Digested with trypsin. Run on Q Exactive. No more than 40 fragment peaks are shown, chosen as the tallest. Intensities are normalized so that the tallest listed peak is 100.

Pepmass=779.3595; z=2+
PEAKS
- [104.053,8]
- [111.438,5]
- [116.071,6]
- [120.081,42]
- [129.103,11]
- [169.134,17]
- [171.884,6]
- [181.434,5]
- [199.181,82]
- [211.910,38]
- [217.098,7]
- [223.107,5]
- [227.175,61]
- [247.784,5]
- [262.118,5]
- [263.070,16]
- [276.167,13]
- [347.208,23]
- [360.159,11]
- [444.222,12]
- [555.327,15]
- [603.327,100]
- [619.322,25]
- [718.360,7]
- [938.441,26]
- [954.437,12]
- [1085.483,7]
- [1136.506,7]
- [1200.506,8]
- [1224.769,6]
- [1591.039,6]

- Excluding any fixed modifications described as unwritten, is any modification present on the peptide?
  Yes. Present: oxidation on M5.

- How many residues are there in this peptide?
  13 residues long.

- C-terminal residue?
  Arginine, symbol R.

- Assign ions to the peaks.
  y2 276.167
y5 603.327
y6 718.360
y8 938.441
y9 1085.483
y10 1200.506
b2 227.175
y10-CH4SO 1136.506
a2 199.181
internal DM(ox) 263.070
internal LMD 360.159
Imm-M 104.053

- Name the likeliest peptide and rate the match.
  ILMDM(ox)GYDPMVTR, 99%

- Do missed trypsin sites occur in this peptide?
  No missed cleavages.

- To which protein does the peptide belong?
  Aspartokinase 1 (dapG, Q04795), residues 325 to 337 (other genes whose proteins hold it: 1).

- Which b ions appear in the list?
  b2.

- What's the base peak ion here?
  Identity of m/z 603.327: y5 - the last 5 residues (PMVTR), charge 1+.